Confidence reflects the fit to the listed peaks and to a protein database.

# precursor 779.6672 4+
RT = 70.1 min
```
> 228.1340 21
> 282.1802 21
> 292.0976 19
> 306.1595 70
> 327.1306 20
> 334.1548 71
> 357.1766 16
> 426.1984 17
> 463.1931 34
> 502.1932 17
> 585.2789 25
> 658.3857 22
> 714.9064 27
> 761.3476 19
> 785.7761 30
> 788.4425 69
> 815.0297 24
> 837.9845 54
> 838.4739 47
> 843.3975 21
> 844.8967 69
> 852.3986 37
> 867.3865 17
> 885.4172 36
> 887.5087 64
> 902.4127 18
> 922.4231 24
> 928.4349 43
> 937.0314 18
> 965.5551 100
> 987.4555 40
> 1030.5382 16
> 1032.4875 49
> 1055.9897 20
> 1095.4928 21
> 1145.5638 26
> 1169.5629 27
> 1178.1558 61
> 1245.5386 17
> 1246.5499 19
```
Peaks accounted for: 788.4425 = y7, 714.9064 = y13 2+, 837.9845 = y15 2+, 887.5087 = y16 2+, 937.0314 = y17 2+, 965.5551 = y18 2+, 1178.1558 = y22 2+, 785.7761 = y22 3+, 292.0976 = b3, 761.3476 = b7, 502.1932 = b5-NH3, 327.1306 = PDN internal, 357.1766 = NLE internal, 426.1984 = PDNV internal
Sequences that fit:
  GM[+15.9949]SLNLEPDNVGVVVFGNDKLIKEGDIVK | highly likely
Modified residues: oxidation on M2
Chemical formula: C137H227N35O45S
Precursor error: +4.0 ppm
Explained intensity: 39%
From protein: ATP synthase F(1) complex subunit alpha, mitochondrial (ATP5F1A, P19483)

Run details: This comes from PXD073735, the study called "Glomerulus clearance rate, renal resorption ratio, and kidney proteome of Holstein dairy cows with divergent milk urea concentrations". Sample from Bos taurus. Conditions of this sample: strain: German Holstein; material: kidney cortex and medulla; medium: total mixed ration, 15% crude protein. Protease used: trypsin. Source instrument: Q Exactive HF.